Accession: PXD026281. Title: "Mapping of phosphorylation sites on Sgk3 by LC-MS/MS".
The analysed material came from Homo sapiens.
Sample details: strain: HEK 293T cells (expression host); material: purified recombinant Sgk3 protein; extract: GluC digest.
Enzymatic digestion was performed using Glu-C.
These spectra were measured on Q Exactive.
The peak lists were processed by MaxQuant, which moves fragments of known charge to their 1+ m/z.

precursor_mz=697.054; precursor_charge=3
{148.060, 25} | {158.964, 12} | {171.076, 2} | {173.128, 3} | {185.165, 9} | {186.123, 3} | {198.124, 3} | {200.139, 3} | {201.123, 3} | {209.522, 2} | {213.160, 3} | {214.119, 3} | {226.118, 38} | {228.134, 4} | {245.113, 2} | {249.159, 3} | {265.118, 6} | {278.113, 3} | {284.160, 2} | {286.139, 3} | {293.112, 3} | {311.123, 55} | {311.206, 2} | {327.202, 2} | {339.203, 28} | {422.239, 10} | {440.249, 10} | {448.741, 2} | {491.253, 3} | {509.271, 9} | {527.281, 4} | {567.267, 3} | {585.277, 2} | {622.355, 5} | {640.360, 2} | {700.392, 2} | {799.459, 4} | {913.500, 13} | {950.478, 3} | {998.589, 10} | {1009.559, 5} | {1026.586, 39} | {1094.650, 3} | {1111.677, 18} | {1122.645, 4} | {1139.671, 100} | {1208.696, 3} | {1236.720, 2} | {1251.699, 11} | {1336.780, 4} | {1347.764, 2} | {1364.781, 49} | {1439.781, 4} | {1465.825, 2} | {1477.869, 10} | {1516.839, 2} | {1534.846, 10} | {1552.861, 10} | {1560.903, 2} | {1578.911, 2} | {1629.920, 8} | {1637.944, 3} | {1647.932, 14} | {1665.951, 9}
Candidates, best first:
#1 KRLAAC(cam)VNLIPQITSIYE: 99%
Modified residues: carbamidomethylation on C6
Molecular formula: C93H157N25O27S
Calculated monoisotopic mass: 2088.1401 Da
Explained intensity: 78%
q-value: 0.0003
Source protein: Protein CutA (CUTA, O60888)
Protein positions: 91-108
Taxon: Homo sapiens
Neutral mass: 2088.140 Da
Residues whose order the peaks leave open: K1-C6
What each peak is: 1139.671 is b10; 311.123 is y2; 1364.781 is b12; 1026.586 is b9; 226.118 is int. PQ; 339.203 is int. IPQ; 148.060 is y1; 1111.677 is a10; 1647.932 is b15-H2O; 913.500 is b8; 1477.869 is b13; 440.249 is int. PQIT; 998.589 is a9; 1665.951 is b15; 1009.559 is b9-NH3; 527.281 is int. PQITS; 1122.645 is b10-NH3; 1336.780 is a12; 799.459 is b7; 228.134 is int. NL; 214.119 is int. VN; 198.124 is int. PQ-CO; 201.123 is int. SI; 293.112 is y2-H2O; 1637.944 is a15; 173.128 is int. SI-CO; 200.139 is int. NL-CO; 950.478 is y8; 186.123 is int. VN-CO; 1236.720 is b11; 700.392 is b6; 448.741 is b8-NH3(2+); 1578.911 is b14; 1560.903 is b14-H2O; 1347.764 is b12-NH3; 327.202 is int. VNL